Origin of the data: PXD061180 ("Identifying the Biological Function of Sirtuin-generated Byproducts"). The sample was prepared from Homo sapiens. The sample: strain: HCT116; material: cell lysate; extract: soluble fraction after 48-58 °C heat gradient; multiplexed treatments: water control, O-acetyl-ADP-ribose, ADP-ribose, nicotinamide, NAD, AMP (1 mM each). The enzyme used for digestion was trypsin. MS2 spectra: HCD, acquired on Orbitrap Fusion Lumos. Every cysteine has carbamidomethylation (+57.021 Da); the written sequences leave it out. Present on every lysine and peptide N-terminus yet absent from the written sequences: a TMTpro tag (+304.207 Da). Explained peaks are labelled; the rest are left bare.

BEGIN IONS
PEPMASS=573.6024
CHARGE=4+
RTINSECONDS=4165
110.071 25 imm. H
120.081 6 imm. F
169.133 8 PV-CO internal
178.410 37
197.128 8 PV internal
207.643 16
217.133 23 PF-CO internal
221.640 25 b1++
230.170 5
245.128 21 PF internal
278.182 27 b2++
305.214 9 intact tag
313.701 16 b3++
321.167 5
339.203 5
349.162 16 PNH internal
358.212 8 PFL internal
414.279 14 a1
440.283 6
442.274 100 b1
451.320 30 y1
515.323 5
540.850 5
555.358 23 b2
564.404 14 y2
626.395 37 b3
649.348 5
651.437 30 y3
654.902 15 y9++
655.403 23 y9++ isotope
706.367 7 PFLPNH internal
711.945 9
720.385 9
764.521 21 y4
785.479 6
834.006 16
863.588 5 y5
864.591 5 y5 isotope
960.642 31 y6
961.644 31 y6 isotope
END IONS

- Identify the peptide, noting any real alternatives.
  HLAPFLPNHPVISLK
Estimated confidence: confident, 99%

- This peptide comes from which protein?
  Glycine dehydrogenase (decarboxylating), mitochondrial (GLDC, P23378), residues 775 to 789.

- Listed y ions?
  y1, y2, y3, y4, y5, y6 and y9.

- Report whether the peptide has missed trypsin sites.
  None present.

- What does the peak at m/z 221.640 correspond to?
  The signal at m/z 221.640 corresponds to b1++, namely the first residue (H), charge 2+.